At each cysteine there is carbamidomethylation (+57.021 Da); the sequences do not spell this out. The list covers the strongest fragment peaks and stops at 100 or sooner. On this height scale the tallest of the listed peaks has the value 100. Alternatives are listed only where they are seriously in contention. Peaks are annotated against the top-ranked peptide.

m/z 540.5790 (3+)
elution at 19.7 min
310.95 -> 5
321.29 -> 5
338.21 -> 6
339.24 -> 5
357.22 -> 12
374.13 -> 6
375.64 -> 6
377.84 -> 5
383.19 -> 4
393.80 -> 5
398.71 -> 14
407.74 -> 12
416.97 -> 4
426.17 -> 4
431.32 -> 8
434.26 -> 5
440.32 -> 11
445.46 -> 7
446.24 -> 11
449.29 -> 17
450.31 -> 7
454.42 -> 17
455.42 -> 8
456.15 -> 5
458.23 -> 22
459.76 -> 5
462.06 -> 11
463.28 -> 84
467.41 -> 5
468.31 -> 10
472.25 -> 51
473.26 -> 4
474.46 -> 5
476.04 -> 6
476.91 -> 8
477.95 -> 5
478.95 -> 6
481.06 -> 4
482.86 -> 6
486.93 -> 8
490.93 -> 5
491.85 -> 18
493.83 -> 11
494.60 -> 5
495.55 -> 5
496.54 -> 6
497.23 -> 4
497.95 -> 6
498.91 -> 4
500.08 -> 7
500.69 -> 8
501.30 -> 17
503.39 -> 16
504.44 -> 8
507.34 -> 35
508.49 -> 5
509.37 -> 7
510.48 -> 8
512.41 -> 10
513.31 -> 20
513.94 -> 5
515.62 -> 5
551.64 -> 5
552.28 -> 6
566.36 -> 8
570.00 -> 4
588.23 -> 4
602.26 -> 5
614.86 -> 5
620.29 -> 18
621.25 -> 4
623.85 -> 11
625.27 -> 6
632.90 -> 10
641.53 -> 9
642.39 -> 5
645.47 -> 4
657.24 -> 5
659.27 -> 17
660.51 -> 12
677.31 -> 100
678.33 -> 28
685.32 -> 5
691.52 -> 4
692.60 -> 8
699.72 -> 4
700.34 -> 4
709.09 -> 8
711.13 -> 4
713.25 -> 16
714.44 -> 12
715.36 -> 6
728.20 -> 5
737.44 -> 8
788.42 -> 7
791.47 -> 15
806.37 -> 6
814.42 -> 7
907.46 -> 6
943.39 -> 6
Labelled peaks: 338.21 -> b3 | 357.22 -> b6++ | 398.71 -> b7-H2O++ | 407.74 -> b7++ | 446.24 -> y4 | 454.42 -> y9++ | 463.28 -> b8-H2O++ | 472.25 -> b8++ | 491.85 -> b9-H2O++ | 500.69 -> b9++ | 566.36 -> b5 | 620.29 -> y6 | 621.25 -> y6 M+1 | 677.31 -> y7 | 678.33 -> y7 M+1 | 713.25 -> b6 | 737.44 -> b14++ | 806.37 -> y8 | 814.42 -> b7 | 907.46 -> y9 | 943.39 -> b8
Likeliest peptide: LSHPMM[+15.9949]TEGSSNQGK
Match probability: 75%
Other candidates: LSHPM[+15.9949]MTEGSSNQGK (25%)
From protein: Protein p97 cilium adhesin (P97, Q601L9)
Protein positions: 973-987
Observed mass: 1618.715 Da

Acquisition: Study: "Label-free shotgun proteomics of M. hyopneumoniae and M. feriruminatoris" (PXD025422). Species in the dataset: Mesomycoplasma hyopneumoniae 232 and Mycoplasma feriruminatoris. The peptides result from digestion with trypsin. MS instrument: LTQ Orbitrap Velos | fragmentation: CID. Fragments were measured at unit resolution, so match them within 0.5 m/z.